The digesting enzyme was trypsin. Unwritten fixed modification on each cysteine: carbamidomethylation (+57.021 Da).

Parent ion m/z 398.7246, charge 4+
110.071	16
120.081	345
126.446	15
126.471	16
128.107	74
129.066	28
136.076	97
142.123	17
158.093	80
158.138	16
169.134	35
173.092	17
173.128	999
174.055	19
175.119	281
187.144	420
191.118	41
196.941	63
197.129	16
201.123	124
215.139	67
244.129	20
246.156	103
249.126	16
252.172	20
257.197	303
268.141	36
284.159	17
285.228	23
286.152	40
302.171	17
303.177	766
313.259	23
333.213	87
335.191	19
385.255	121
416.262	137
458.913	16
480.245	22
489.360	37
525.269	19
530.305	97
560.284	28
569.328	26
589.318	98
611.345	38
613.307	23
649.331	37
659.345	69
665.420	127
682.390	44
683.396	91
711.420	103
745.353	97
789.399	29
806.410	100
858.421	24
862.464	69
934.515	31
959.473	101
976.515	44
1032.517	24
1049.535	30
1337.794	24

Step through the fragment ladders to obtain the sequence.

A precursor at m/z 398.7246 with charge 4+ means a neutral mass of 1590.869 Da.

We read the y series from the C-terminus, starting from water plus a proton (19.018):
y1 175.119: +156.101 = R
y2 246.156: +71.037 = A
y3 303.177: +57.021 = G
y4 416.262: +113.085 = L/I
y5 530.305: +114.043 = N
y6 659.345: +129.040 = E
y7 806.410: +147.065 = F
y8 934.515: +128.105 = K
y9 1049.535: +115.020 = D
Gap between the last y ion and the whole peptide (MH+): 542.34 = a gap that this step does not resolve

b-ion series, N-terminus onward, starting at 1.007 (a proton):
b2 201.123: +200.116 = tentatively L/I + S, or T + V, order unknown
b3 302.171: +101.048 = T

Between the cleavages of b 302.171 and y 1049.535, by the precursor mass: 241.18 = tentatively K + L/I, order unknown

From these steps alone: <gap 200.116>T<gap 241.18>DKFENLGAR. L = Leu or Ile.

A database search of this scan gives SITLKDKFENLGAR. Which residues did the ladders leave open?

The gap of 200.116 is SI, calculated 200.116.
The gap of 241.18 is LK, calculated 241.179.
Whole peptide: calculated 1590.873 Da, measured 1590.869.

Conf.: confident, 99%
Assigned peaks:
- 120.081: F immonium
- 129.066: internal GA
- 158.093: y_1-NH3
- 173.128: a_2
- 175.119: y_1
- 187.144: internal IT-CO
- 197.129: internal IT-H2O
- 201.123: b_2
- 215.139: internal IT
- 244.129: internal KD
- 246.156: y_2
- 284.159: b_3-H2O
- 286.152: y_3-NH3
- 302.171: b_3
- 303.177: y_3
- 416.262: y_4
- 525.269: y_9 2+
- 530.305: y_5
- 589.318: y_10 2+
- 659.345: y_6
- 789.399: y_7-NH3
- 806.410: y_7
- 934.515: y_8
- 1032.517: y_9-NH3
- 1049.535: y_9